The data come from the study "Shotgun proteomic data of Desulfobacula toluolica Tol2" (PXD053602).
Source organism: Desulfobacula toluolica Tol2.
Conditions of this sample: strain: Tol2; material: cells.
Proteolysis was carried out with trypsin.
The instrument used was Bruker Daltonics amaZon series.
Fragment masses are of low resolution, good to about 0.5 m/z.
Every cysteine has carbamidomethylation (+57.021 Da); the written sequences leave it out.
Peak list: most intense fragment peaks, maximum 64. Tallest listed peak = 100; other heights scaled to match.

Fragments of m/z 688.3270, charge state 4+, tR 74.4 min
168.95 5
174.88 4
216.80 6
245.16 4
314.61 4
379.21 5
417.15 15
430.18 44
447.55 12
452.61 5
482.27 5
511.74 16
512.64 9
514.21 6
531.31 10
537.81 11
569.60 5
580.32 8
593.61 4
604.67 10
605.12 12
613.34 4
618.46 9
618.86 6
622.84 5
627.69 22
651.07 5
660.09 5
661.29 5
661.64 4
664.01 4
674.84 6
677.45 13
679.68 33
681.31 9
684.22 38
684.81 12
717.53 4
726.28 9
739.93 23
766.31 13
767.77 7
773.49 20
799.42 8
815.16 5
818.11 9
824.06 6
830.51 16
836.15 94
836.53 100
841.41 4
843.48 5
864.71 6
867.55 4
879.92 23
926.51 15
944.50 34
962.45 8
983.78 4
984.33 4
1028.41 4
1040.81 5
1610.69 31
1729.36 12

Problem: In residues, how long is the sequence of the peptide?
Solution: The peptide is 23 residues long.

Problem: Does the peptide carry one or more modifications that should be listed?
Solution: Nope.

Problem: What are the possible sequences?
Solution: LMSTTHINEICEIADKHCDGHLR
Conf.: 0.99

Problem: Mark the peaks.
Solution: 482.27 y4, 379.21 y6++, 511.74 y8++, 605.12 y10++, 661.29 y11++, 726.28 y12++, 1610.69 y13, 537.81 y13+++, 618.46 y15+++, 984.33 y16++, 1040.81 y17++, 739.93 y18+++, 773.49 y19+++, 836.53 y21+++, 879.92 y22+++, 245.16 b2, 514.21 b9++, 651.07 b11++, 580.32 y5-NH3, 766.31 b7-H2O, 684.22 precursor-H2O++++

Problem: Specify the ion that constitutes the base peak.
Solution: m/z 836.53 is due to y21+++, that is, the last 21 residues (STTHINEICEIADKHCDGHLR), charge 3+.

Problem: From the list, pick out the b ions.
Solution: b2, b9 and b11.

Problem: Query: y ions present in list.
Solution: y4, y6, y8, y10, y11, y12, y13, y15, y16, y17, y18, y19, y21 and y22.

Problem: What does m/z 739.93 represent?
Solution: The annotation at m/z 739.93 is y18+++, which stands for the last 18 residues (HINEICEIADKHCDGHLR), charge 3+.